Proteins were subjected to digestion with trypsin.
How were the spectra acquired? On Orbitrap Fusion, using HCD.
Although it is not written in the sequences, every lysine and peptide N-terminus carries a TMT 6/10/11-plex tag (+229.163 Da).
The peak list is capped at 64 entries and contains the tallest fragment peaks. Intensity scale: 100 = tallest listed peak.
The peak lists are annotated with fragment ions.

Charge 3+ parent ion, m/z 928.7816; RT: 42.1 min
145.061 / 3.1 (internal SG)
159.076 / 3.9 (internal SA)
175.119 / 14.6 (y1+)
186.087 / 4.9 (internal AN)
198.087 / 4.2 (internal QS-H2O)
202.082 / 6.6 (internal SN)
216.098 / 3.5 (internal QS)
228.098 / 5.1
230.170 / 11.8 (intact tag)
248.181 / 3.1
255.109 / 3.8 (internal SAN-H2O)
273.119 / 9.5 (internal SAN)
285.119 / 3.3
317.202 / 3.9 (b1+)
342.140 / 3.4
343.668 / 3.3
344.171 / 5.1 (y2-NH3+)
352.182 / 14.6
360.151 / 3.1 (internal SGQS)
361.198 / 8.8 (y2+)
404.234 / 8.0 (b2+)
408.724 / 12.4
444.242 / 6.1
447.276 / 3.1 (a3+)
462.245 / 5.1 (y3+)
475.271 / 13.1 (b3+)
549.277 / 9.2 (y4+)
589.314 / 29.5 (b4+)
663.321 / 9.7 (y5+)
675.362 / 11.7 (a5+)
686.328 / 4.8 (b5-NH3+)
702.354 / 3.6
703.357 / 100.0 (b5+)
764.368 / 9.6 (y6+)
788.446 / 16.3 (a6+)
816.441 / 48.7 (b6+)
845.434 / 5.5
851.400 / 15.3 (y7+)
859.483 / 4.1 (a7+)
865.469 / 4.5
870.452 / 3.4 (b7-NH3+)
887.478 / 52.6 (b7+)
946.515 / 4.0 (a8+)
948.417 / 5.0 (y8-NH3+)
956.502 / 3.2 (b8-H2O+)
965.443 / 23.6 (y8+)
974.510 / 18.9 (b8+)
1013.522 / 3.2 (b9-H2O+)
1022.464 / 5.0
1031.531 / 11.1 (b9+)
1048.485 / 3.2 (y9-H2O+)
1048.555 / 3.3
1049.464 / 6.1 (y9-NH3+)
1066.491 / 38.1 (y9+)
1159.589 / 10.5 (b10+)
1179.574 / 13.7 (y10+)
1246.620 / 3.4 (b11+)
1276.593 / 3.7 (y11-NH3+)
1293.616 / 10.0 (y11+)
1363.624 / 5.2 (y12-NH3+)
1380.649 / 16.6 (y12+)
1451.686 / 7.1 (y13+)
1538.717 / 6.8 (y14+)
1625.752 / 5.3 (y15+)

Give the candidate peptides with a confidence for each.
SSANNLASGQSSASNLTNSTNSTWR, 99%

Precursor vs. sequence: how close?
By calculation the m/z is 928.7831, which means an error of -1.6 ppm.

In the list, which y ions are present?
y1, y2, y3, y4, y5, y6, y7, y8, y9, y10, y11, y12, y13, y14 and y15.